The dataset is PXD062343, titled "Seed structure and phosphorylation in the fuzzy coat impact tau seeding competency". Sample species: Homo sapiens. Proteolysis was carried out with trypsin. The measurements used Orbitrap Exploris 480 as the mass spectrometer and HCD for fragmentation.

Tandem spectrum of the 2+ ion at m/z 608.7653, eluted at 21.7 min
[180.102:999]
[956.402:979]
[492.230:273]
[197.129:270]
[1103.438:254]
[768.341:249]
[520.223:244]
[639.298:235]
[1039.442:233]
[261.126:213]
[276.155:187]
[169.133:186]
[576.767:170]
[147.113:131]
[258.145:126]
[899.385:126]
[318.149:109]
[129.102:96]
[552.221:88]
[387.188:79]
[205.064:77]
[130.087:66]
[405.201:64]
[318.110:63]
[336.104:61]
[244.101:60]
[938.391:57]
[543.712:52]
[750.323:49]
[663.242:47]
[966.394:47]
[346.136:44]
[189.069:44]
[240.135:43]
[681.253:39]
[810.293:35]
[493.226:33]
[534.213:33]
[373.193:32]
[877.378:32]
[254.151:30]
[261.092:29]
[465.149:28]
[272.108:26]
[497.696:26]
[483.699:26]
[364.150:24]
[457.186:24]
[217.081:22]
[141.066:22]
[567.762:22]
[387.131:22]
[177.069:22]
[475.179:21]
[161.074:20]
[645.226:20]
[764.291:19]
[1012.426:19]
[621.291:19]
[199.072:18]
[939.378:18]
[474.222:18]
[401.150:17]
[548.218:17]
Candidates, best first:
#1 IM[Oxidation]GMEFSEEK, probability 0.99
Chemical formula: C51H81N11O19S2
Calculated monoisotopic mass: 1215.5152 Da
Error: +0.7 ppm
Cleavages seen: 9 of 9
Protein match: Mitogen-activated protein kinase 13 (MAPK13, O15264)
Location: 117-126
Organism: Homo sapiens
Measured neutral mass: 1215.516 Da
Stretches of unproven order: none
Fragment ions:
y1-H2O 129.10
y1-NH3 130.09
y1 147.11
int GM-CO 161.07
int M[Oxidation]G-CO 177.07
int GM 189.07
b2-CH4SO 197.13
int SE-H2O 199.07
int M[Oxidation]G 205.06
int SE 217.08
b3-CH4SO 254.15
y2-H2O 258.15
int ME 261.09
b2 261.13
y2 276.16
int GME 318.11
b3 318.15
int M[Oxidation]GM 336.10
int EFS 364.15
y3-H2O 387.19
y3 405.20
int M[Oxidation]GME 465.15
y4-H2O 474.22
y4 492.23
y9-CH4SO²⁺ 520.22
y9-NH3²⁺ 543.71
y9²⁺ 552.22
parent-CH4SO²⁺ 576.77
y5-H2O 621.29
y5 639.30
y6-H2O 750.32
y6 768.34
b8-CH4SO 877.38
y7 899.39
y8-H2O 938.39
y8-NH3 939.38
y8 956.40
y9-CH4SO 1039.44
y9 1103.44